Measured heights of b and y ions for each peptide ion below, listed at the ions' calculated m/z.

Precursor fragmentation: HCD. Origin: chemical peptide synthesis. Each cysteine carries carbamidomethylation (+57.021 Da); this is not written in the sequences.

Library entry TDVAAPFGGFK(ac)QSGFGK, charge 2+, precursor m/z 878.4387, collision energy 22
204.134 4 y2
217.082 1 b2
316.150 9 b3
387.187 15 b4
408.224 2 y4
458.225 40 b5
495.256 4 y5
555.277 2 b6
623.315 3 y6
649.830 51 y12(2+)
685.349 20 y13(2+)
702.346 3 b7
720.867 8 y14(2+)
759.367 2 b8
770.401 5 y15(2+)
793.420 3 y7
940.489 1 y8
963.457 1 b10
997.510 4 y9
1054.532 8 y10
1133.563 2 b11
1201.600 4 y11
1261.621 2 b12
1298.653 100 y12
1348.653 1 b13
1369.690 10 y13
1440.727 4 y14
1552.743 3 b15

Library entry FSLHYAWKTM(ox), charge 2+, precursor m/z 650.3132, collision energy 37
166.053 83 y1
235.108 41 b2
267.101 100 y2
395.196 74 y3
476.721 46 y7(2+)
485.251 67 b4
533.263 3 y8(2+)
567.790 6 b9(2+)
576.779 6 y9(2+)
581.275 39 y4
648.314 37 b5
652.312 46 y5
719.351 47 b6
815.376 44 y6
905.430 14 b7
952.435 11 y7

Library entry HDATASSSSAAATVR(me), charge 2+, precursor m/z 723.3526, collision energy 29
189.135 10 y1
253.093 87 b2
324.130 30 b3
389.251 3 y3
425.178 18 b4
496.215 27 b5
531.325 7 y5
583.247 11 b6
602.362 4 y6
670.279 4 b7
689.394 11 y7
776.426 24 y8
863.458 34 y9
950.490 75 y10
986.417 3 b11
1021.527 56 y11
1122.575 65 y12
1193.612 100 y13
1308.639 55 y14

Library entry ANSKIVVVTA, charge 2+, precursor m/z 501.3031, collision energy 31
186.087 9 b2
191.103 100 y2
290.171 5 y3
307.187 2 b6(2+)
356.721 4 b7(2+)
401.214 5 b4
406.255 2 b8(2+)
456.779 9 b9(2+)
514.298 12 b5
613.367 30 b6
712.435 69 b7
811.504 39 b8
816.519 2 y8
912.551 1 b9

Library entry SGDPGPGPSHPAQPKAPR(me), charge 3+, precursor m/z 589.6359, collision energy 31
145.061 7 b2
189.135 5 y1
260.088 25 b3
291.690 11 y5(2+)
357.140 2 b4
357.224 2 y3
414.162 11 b5
439.764 27 y8(2+)
508.293 9 y9(2+)
582.372 27 y5
600.336 35 y11(2+)
628.847 31 y12(2+)
677.373 100 y13(2+)
705.884 85 y14(2+)
710.431 4 y6
754.410 62 y15(2+)
811.924 2 y16(2+)
878.521 29 y8

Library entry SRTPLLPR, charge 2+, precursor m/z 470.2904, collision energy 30
175.119 42 y1
244.140 29 b2
272.172 31 y2
298.200 20 y5(2+)
345.188 13 b3
348.724 10 y6(2+)
385.256 10 y3
426.774 7 y7(2+)
498.340 11 y4
555.325 29 b5
595.393 100 y5
668.409 90 b6
696.440 75 y6
765.462 16 b7

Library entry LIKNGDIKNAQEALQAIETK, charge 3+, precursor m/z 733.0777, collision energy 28
147.113 30 y1
227.175 38 b2
248.160 47 y2
377.203 40 y3
490.287 42 y4
498.795 9 b9(2+)
534.314 21 b10(2+)
561.324 60 y5
598.343 29 b11(2+)
658.346 11 y12(2+)
689.383 96 y6
698.383 29 b13(2+)
754.925 16 b14(2+)
802.467 80 y7
836.449 10 y15(2+)
854.473 22 b16(2+)
864.960 9 y16(2+)
873.504 90 y8
882.541 27 b8
921.981 39 y17(2+)
986.029 100 y18(2+)
996.584 9 b9
1002.547 91 y9
1026.060 10 b19(2+)
1042.571 11 y19(2+)
1067.621 9 b10
1130.605 49 y10
1201.642 26 y11
1315.685 12 y12

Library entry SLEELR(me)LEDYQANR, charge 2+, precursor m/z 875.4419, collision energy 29
175.119 10 y1
201.123 5 b2
330.166 4 b3
360.199 2 y3
459.209 5 b4
572.293 2 b5
646.341 37 y10(2+)
651.321 100 y5
710.863 18 y11(2+)
742.409 2 b6
766.348 10 y6
895.390 6 y7
984.536 10 b8
1008.474 13 y8
1099.563 82 b9
1262.626 3 b10
1390.685 2 b11
1461.722 5 b12
1575.765 6 b13

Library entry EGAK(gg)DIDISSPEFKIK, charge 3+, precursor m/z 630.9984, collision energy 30
147.113 9 y1
187.071 4 b2
258.108 1 b3
260.197 7 y2
381.231 65 y6(2+)
388.292 8 y3
422.196 4 b7(2+)
424.747 24 y7(2+)
468.263 11 y8(2+)
500.246 4 b4
522.254 2 b9(2+)
524.805 8 y9(2+)
535.360 19 y4
582.319 5 y10(2+)
615.273 3 b5
638.861 2 y11(2+)
664.403 11 y5
696.374 6 y12(2+)
728.357 7 b6
761.456 100 y6
817.443 4 y13(2+)
843.384 44 b7
848.488 44 y7
852.962 3 y14(2+)
935.520 72 y8
956.468 7 b8
1043.500 2 b9
1048.604 7 y9
1163.631 6 y10

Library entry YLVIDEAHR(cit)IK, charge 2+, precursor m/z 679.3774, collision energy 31
147.113 7 y1
260.197 8 y2
277.155 100 b2
376.223 27 b3
417.282 5 y3
435.227 3 y7(2+)
489.307 1 b4
491.769 6 y8(2+)
541.304 13 y9(2+)
554.341 7 y4
597.846 5 y10(2+)
604.334 1 b5
625.378 7 y5
754.421 8 y6
869.448 25 y7
941.473 2 b8
982.532 27 y8
1081.600 19 y9
1194.684 1 y10